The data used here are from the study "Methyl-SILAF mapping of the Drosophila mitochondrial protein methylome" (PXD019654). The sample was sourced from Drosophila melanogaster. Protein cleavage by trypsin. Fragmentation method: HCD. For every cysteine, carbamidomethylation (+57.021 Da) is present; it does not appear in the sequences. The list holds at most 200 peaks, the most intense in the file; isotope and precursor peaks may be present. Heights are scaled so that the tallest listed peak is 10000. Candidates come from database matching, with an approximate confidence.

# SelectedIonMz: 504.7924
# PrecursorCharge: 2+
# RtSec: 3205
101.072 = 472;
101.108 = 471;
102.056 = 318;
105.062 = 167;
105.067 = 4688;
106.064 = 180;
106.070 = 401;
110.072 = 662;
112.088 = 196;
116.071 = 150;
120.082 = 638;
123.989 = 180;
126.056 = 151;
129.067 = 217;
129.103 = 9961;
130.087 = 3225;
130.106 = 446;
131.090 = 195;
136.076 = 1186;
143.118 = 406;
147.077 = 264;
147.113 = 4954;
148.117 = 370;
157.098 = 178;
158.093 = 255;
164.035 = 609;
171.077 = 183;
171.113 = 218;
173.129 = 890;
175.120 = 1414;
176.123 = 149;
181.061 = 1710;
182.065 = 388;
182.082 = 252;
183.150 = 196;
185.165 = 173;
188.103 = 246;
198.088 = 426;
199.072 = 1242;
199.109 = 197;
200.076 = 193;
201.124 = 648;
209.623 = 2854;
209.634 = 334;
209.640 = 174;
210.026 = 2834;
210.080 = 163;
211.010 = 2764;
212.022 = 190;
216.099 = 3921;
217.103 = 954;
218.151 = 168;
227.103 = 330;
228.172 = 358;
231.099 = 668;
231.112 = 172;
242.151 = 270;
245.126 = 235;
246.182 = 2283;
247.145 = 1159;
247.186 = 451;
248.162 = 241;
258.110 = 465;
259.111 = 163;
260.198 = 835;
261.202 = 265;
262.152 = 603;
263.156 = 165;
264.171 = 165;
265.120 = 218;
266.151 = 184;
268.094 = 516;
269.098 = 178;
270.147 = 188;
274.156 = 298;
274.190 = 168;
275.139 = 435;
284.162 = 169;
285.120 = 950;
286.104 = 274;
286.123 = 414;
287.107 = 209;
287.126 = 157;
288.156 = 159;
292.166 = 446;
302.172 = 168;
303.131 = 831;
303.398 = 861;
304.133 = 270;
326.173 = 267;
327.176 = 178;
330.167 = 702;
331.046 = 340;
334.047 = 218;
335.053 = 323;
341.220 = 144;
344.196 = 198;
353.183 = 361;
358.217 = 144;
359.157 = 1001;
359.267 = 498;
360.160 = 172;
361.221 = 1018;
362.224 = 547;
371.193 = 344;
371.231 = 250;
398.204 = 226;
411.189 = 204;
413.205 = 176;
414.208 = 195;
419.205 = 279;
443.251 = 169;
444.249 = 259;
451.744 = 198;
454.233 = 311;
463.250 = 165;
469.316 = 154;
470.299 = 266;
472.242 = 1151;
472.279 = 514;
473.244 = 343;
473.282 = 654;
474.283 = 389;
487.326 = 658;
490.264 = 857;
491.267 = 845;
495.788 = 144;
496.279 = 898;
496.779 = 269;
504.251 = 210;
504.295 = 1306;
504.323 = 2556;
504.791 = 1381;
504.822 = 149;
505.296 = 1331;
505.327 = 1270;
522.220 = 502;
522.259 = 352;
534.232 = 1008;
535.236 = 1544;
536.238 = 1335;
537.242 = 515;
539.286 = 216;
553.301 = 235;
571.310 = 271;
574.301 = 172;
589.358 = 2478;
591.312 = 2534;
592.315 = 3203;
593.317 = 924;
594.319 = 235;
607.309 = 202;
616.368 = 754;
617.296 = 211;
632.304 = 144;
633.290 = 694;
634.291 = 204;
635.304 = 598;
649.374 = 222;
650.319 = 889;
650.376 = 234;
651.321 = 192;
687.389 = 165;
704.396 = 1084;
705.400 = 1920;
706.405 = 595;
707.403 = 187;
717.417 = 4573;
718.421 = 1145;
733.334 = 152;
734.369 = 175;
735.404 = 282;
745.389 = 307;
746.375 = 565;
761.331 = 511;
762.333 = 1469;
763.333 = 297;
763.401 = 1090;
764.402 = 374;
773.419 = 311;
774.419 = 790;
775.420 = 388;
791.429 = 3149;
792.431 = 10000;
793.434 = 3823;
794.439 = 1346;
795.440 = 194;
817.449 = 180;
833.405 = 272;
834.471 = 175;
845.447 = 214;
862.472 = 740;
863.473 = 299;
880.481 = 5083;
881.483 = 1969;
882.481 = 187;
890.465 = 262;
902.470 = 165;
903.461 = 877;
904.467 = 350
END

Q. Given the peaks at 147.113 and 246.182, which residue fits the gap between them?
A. Spacing 99.069 -> valine (V), residue mass 99.068.

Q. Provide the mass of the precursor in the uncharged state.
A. Take the m/z, subtract 1.00728, multiply what remains by 2, and you get 1007.570 Da.

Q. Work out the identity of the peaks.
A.
mz,ion
147.113,y1
246.182,y2
359.267,y3
487.326,y4
616.368,y5
717.417,y6
880.481,y7
292.166,b2
522.259,b4
650.319,b5
763.401,b6
862.472,b7
129.103,y1-H2O
130.087,y1-NH3
228.172,y2-H2O
469.316,y4-H2O
470.299,y4-NH3
274.156,b2-H2O
275.139,b2-NH3
632.304,b5-H2O
633.290,b5-NH3
745.389,b6-H2O
746.375,b6-NH3
845.447,b7-NH3
101.108,a1
264.171,a2
735.404,a6
834.471,a7
495.788,prec-H2O(2+)
496.279,prec-NH3(2+)
504.791,prec(2+)
341.220,internal QLV
353.183,internal EQL-H2O
359.157,internal TEQ
371.193,internal EQL
472.242,internal TEQL
522.220,internal YTEQ
101.072,immonium Q
102.056,immonium E
136.076,immonium Y
130.106,y1-H2O 13C
131.090,y1-NH3 13C
148.117,y1 13C
247.186,y2 13C
360.160,internal TEQ 13C
473.244,internal TEQL 13C
496.779,prec-NH3(2+) 13C
505.296,prec(2+) 13C
634.291,b5-NH3 13C
651.321,b5 13C
718.421,y6 13C
764.402,b6 13C
863.473,b7 13C
881.483,y7 13C
882.481,y7 13C2

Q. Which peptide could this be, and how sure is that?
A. KYTEQLVK
Posterior probability: 0.99

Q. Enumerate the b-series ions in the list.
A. b2, b4, b5, b6 and b7.